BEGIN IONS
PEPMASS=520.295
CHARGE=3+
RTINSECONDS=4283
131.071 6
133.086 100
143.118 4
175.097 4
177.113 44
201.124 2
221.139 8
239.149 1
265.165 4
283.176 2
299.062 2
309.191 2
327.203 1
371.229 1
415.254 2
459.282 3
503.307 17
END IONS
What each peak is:
  143.12 a2
Suggested sequence: GLDISEEIKNSLLK
ID confidence: 60%
Precursor neutral mass: 1557.863 Da

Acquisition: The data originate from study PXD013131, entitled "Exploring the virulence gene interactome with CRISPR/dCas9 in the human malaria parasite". Taxonomy: Plasmodium falciparum 3D7. Conditions of this sample: strain: 3D7. The protein sample was treated with trypsin for digestion. Spectra from Q Exactive HF-X, fragmentation method HCD.